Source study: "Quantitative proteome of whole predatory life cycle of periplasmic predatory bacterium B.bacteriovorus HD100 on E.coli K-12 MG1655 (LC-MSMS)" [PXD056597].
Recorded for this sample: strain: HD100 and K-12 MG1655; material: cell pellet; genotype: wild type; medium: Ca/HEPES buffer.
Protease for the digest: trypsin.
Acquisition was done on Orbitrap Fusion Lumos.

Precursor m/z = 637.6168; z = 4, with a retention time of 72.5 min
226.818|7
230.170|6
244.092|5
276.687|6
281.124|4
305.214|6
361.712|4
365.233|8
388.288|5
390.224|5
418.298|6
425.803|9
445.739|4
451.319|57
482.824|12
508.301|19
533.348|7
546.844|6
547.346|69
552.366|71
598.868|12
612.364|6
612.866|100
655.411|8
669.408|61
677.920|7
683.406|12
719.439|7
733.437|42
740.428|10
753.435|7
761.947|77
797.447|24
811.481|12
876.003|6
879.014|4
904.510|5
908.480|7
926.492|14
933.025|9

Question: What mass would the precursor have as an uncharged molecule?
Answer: The neutral mass is 2546.438 Da, from (m/z − 1.00728) × 4.

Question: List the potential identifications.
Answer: [TMTpro]-IK[TMTpro]NEMLQGVEGGMTK[TMTpro]
Confidence: almost certain, 99%
Alternatives: none

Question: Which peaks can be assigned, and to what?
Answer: 612.87 b5^2+; 761.95 b8^2+; 552.37 y2; 547.35 b4^2+; 669.41 b6^2+; 451.32 y1; 733.44 b7^2+; 797.45 y5; 926.49 y6; 683.41 y3; 811.48 b9^2+; 482.82 b3^2+; 740.43 y4; 425.80 b2^2+; 933.03 b12^2+; 753.44 b8-17^2+; 908.48 y6-18; 418.30 b1; 876.00 b10^2+; 276.69 y2^2+; 305.21 cleaved tag; 904.51 b11^2+; 244.09 int. NE; 390.22 y5-18^2+; 361.71 y4-18^2+